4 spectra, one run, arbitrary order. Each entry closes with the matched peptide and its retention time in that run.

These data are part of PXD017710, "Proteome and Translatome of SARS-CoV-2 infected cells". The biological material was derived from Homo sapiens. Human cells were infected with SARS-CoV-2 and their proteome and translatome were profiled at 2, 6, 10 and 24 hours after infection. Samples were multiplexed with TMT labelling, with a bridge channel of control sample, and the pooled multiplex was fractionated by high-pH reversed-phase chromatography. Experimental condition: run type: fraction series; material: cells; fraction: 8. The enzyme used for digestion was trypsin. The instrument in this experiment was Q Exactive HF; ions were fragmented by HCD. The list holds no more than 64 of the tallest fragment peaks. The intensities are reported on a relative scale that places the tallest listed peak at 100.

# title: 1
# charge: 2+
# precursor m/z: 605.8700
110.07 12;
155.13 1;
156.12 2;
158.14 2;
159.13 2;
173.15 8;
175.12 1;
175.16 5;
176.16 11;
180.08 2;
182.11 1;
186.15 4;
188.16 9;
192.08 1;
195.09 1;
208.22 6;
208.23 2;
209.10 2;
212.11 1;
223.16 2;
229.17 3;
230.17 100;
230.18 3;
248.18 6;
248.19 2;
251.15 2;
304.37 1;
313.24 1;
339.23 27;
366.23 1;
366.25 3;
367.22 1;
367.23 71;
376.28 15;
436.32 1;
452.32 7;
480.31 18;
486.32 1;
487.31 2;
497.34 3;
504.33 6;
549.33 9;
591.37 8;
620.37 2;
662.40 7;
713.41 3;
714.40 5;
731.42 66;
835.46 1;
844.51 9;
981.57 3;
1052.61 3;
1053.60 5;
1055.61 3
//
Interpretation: (tmt)-HLS(-h2o)ASQK(tmt) - 90%
Labelled peaks: 376.28 = y1 +K(tmt), 504.33 = y2 +Q, 591.37 = y3 +S, 662.40 = y4 +A, 731.42 = y5 +S(-h2o), 844.51 = y6 +L, 367.23 = b1 +(tmt)-H, 480.31 = b2 +L, 549.33 = b3 +S(-h2o), 620.37 = b4 +A, 835.46 = b6 +SQ, 486.32 = y2-18, 487.31 = y2-17, 713.41 = y5-18, 714.40 = y5-17, 339.23 = a1, 452.32 = a2, 110.07 = Imm-H, 230.17 = intact tag
Elution time: 19.7 minutes

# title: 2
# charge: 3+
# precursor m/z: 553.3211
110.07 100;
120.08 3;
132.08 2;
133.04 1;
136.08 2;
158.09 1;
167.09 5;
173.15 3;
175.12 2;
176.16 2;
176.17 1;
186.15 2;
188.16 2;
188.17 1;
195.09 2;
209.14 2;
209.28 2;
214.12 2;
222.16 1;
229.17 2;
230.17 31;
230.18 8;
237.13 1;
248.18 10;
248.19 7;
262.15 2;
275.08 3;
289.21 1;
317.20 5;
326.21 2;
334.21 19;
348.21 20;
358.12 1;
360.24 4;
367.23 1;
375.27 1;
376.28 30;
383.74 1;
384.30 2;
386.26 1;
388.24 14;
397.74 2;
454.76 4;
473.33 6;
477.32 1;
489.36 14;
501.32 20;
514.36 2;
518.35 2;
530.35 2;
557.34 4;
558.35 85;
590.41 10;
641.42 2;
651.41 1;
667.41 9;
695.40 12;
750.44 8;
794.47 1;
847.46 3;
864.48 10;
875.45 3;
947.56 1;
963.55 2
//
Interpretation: (tmt)-SALGHVNC(cam)TIK(tmt) - 99%
Labelled peaks: 376.28 = y1 +K(tmt), 489.36 = y2 +I, 590.41 = y3 +T, 750.44 = y4 +C(cam), 864.48 = y5 +N, 963.55 = y6 +V, 317.20 = b1 +(tmt)-S, 388.24 = b2 +A, 501.32 = b3 +L, 558.35 = b4 +G, 695.40 = b5 +H, 348.21 = b5^2+, 794.47 = b6 +V, 397.74 = b6^2+, 454.76 = b7^2+ +N, 847.46 = y5-17, 289.21 = a1, 360.24 = a2, 473.33 = a3, 530.35 = a4, 667.41 = a5, 167.09 = GH-28 internal, 195.09 = GH internal, 209.14 = HV-28 internal, 214.12 = VN internal, 237.13 = HV internal, 275.08 = NC(cam) internal, 110.07 = Imm-H, 133.04 = Imm-C(cam), 230.17 = intact tag
Elution time: 39.9 minutes

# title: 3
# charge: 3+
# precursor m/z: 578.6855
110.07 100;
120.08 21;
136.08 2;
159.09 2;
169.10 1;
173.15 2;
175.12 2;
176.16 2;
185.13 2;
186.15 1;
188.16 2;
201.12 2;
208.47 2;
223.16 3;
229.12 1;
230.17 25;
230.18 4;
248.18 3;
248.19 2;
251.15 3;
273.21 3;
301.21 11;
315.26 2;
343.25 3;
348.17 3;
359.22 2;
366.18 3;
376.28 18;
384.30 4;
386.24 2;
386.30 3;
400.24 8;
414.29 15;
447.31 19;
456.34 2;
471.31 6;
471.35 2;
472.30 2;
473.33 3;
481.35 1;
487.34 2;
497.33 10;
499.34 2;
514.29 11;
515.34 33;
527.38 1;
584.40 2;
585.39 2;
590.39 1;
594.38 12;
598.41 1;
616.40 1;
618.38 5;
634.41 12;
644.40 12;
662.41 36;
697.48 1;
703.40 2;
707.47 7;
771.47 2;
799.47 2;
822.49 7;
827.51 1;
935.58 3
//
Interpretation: (tmt)-AITFHLDLFAK(tmt) - 99%
Labelled peaks: 376.28 = y1 +K(tmt), 447.31 = y2 +A, 594.38 = y3 +F, 707.47 = y4 +L, 822.49 = y5 +D, 935.58 = y6 +L, 301.21 = b1 +(tmt)-A, 414.29 = b2 +I, 515.34 = b3 +T, 662.41 = b4 +F, 799.47 = b5 +H, 400.24 = b5^2+, 514.29 = b7^2+ +LD, 497.33 = b3-18, 644.40 = b4-18, 273.21 = a1, 386.30 = a2, 487.34 = a3, 634.41 = a4, 771.47 = a5, 201.12 = LD-28 internal, 223.16 = HL-28 internal, 229.12 = LD internal, 251.15 = HL internal, 366.18 = HLD internal, 110.07 = Imm-H, 120.08 = Imm-F, 230.17 = intact tag
Elution time: 120.4 minutes

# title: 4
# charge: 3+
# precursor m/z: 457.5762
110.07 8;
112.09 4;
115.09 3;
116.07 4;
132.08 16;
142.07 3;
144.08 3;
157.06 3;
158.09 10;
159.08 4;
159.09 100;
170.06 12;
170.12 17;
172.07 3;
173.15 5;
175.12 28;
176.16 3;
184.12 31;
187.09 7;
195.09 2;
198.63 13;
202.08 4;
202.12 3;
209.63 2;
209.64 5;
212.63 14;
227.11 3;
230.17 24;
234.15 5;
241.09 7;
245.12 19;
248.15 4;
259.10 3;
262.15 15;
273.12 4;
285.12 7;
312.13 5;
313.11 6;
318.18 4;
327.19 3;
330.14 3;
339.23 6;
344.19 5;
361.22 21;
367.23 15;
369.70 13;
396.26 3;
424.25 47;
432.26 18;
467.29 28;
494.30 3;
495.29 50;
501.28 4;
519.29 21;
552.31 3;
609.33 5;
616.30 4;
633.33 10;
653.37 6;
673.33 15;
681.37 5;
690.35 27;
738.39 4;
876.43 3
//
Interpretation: (tmt)-HGAWGNSAVSR - 99%
Labelled peaks: 175.12 = y1 +R, 262.15 = y2 +S, 361.22 = y3 +V, 432.26 = y4 +A, 519.29 = y5 +S, 633.33 = y6 +N, 690.35 = y7 +G, 876.43 = y8 +W, 367.23 = b1 +(tmt)-H, 184.12 = b1^2+, 424.25 = b2 +G, 212.63 = b2^2+, 495.29 = b3 +A, 248.15 = b3^2+, 681.37 = b4 +W, 738.39 = b5 +G, 369.70 = b5^2+, 158.09 = y1-17, 245.12 = y2-17, 344.19 = y3-17, 501.28 = y5-18, 616.30 = y6-17, 673.33 = y7-17, 339.23 = a1, 396.26 = a2, 467.29 = a3, 653.37 = a4, 159.08 = SA internal, 172.07 = GN internal, 202.08 = NS internal, 241.09 = GNS-18 internal, 259.10 = GNS internal, 273.12 = NSA internal, 330.14 = GNSA internal, 110.07 = Imm-H, 112.09 = Imm-R-17, 159.09 = Imm-W, 230.17 = intact tag
Elution time: 14.6 minutes